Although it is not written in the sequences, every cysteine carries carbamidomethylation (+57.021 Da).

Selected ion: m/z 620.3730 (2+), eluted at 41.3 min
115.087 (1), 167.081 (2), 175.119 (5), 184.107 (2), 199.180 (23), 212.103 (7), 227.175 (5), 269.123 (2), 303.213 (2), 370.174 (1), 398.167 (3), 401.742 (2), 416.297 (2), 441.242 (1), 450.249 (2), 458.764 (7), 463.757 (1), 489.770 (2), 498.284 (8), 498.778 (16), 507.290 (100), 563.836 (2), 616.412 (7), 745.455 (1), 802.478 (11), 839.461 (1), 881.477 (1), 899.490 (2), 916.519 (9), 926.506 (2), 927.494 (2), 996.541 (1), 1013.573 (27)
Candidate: LIPNGESLLKR [99%]
Chemical formula: C55H98N16O16
Calculated monoisotopic mass: 1238.7347 Da
Backbone bonds with an ion: 9 of 10
Species: Homo sapiens
Precursor neutral mass: 1238.731 Da
Fragment annotation:
- 175.12: y1
- 303.21: y2
- 416.30: y3
- 616.41: y5
- 745.46: y6
- 802.48: y7
- 401.74: y7++
- 916.52: y8
- 458.76: y8++
- 1013.57: y9
- 507.29: y9++
- 563.84: y10++
- 227.18: b2
- 899.49: y8-NH3
- 450.25: y8-NH3++
- 996.54: y9-NH3
- 498.28: y9-H2O++
- 498.78: y9-NH3++
- 199.18: a2
- 184.11: internal PN-CO
- 212.10: internal PN
- 269.12: internal PNG
- 398.17: internal PNGE

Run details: Species sampled: Homo sapiens. Acquired with HCD fragmentation.